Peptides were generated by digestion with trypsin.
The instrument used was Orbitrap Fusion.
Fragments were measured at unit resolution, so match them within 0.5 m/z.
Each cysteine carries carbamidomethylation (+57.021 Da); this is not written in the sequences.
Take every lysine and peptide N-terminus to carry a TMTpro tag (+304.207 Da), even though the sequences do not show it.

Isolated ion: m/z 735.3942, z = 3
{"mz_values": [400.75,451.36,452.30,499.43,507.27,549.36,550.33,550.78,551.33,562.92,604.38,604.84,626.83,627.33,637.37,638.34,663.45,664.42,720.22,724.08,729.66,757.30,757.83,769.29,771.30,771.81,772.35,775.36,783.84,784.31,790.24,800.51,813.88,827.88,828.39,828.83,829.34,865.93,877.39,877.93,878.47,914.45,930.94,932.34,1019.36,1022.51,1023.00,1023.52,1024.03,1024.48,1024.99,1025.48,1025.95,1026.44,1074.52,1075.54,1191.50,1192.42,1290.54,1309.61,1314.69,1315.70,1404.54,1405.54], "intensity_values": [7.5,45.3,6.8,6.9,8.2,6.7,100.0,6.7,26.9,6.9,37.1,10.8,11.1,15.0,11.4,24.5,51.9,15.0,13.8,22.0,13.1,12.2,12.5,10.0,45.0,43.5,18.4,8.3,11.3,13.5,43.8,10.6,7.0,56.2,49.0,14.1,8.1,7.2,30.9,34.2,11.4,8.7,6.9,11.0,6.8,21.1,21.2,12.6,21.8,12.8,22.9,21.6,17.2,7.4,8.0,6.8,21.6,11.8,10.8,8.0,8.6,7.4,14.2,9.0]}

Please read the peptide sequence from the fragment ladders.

From precursor m/z 735.3942 and charge 3+, the neutral mass comes to 2203.161 Da.

Beginning at water plus a proton (19.018), read the y ions from the C-terminus:
y1 451.36: +432.34 = K(+304.21)
y2 550.33: +98.97 = V
y3 663.45: +113.12 = L/I
y4 800.51: +137.06 = H
Remainder from the last y ion to MH+: 1403.66 = a stretch of undetermined residues

b series read N-terminus first; origin at a proton (1.007):
b 638.34: +637.33 = possibly F + W, or M(+15.99) + W, after taking off the terminal +304.21
b 769.29: +130.95 = M
b 932.34: +163.05 = Y
b 1019.36: +87.02 = S
b 1191.50: +172.14 = possibly A + T, or D + G
b 1290.54: +99.04 = V
b 1404.54: +114.00 = N

That gives {637.33}MYS{172.14}VNHLVK; these steps do not settle the rest. Each L may be isoleucine.

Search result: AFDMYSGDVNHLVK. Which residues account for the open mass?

Gap 637.33 -> (+304.21)-AFD (637.340)
Gap 172.14 -> GD (172.048)
Calculated mass 2203.159 Da; observed 2203.161 Da.

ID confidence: 99%
Peak assignments: y_1 at 451.36; y_2 at 550.33; y_3 at 663.45; y_4 at 800.51; y_4(2+) at 400.75; y_6(2+) at 507.27; y_11(2+) at 784.31; b_3 at 638.34; b_4 at 769.29; b_5 at 932.34; b_6 at 1019.36; b_8 at 1191.50; b_9 at 1290.54; b_10 at 1404.54; b_11(2+) at 771.30; b_12(2+) at 827.88; b_13(2+) at 877.39; y_5 or b_5-H2O at 914.45; parent-H2O(3+) at 729.66; y_1 isotope at 452.30; y_3 isotope at 664.42; b_8 isotope at 1192.42; b_10 isotope at 1405.54